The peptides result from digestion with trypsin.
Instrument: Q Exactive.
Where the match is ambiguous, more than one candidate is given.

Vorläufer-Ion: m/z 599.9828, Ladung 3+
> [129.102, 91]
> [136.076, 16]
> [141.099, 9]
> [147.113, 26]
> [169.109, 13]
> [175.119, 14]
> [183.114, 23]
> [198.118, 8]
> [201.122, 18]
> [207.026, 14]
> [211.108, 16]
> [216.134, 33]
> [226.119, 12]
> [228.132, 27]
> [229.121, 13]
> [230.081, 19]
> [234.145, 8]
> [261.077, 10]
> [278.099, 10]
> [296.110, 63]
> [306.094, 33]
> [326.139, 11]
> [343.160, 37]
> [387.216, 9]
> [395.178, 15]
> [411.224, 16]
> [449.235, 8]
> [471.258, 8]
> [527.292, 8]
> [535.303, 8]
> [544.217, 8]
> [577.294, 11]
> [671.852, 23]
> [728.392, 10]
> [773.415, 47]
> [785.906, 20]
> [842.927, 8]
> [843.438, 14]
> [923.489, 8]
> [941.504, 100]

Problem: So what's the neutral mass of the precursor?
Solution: 1796.927 Da, from (m/z − 1.00728) × 3.

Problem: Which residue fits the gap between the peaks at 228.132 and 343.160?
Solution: A residue mass of 115.027, that of aspartate (D), matches the observed gap of 115.028.

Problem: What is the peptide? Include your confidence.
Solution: LNDIDASKPAPVQNTSK
Probability correct: 0.99

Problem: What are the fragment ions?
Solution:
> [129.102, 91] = y1-H2O
> [136.076, 16] = ?
> [141.099, 9] = ?
> [147.113, 26] = y1
> [169.109, 13] = ?
> [175.119, 14] = ?
> [183.114, 23] = ?
> [198.118, 8] = ?
> [201.122, 18] = ?
> [207.026, 14] = ?
> [211.108, 16] = b2-NH3
> [216.134, 33] = y2-H2O
> [226.119, 12] = ?
> [228.132, 27] = b2
> [229.121, 13] = ?
> [230.081, 19] = ?
> [234.145, 8] = y2
> [261.077, 10] = ?
> [278.099, 10] = ?
> [296.110, 63] = ?
> [306.094, 33] = ?
> [326.139, 11] = ?
> [343.160, 37] = b3
> [387.216, 9] = ?
> [395.178, 15] = ?
> [411.224, 16] = ?
> [449.235, 8] = y4
> [471.258, 8] = y9++
> [527.292, 8] = ?
> [535.303, 8] = y10++
> [544.217, 8] = ?
> [577.294, 11] = y5
> [671.852, 23] = y13++
> [728.392, 10] = y14++
> [773.415, 47] = y7
> [785.906, 20] = y15++
> [842.927, 8] = y16++
> [843.438, 14] = ?
> [923.489, 8] = y9-H2O
> [941.504, 100] = y9

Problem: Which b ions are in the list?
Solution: b2 and b3.

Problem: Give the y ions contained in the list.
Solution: y1, y2, y4, y5, y7, y9, y10, y13, y14, y15 and y16.

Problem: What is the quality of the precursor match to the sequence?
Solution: m/z calculated: 599.9829. Resulting error: -0.2 ppm.